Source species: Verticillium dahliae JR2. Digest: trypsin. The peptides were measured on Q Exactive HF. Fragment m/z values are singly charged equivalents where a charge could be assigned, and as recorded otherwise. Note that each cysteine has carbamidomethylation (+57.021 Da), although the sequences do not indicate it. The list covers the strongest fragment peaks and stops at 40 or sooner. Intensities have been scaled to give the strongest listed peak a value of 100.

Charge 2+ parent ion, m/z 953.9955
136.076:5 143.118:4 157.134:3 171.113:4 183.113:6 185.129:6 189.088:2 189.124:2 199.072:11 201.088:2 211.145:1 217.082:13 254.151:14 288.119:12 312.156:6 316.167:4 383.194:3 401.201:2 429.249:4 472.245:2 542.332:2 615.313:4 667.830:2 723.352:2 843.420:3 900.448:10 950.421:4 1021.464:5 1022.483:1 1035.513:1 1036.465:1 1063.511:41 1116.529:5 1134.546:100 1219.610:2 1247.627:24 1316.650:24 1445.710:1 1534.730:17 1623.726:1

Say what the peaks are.
mz,ion
136.08,imm Y
157.13,AL-CO internal
171.11,y2-H2O
185.13,AL internal
189.09,SE-CO internal
189.12,y2
199.07,SE-H2O internal
201.09,EA internal
211.15,b2
217.08,SE internal
288.12,SEA internal
316.17,PAF internal
401.20,ALSE internal
429.25,b4
542.33,b5
615.31,PAFLGE internal
843.42,b8
900.45,b9
1035.51,a10
1063.51,b10
1116.53,b11-H2O
1134.55,b11
1247.63,b12
1316.65,b13-H2O
1445.71,b14-H2O
1534.73,b15

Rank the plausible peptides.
{"IPAFLGEDGYALSEAIAVA": "confident"}

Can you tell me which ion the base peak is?
Ion b11 is the peak at m/z 1134.546: the first 11 residues (IPAFLGEDGYA), charge 1+.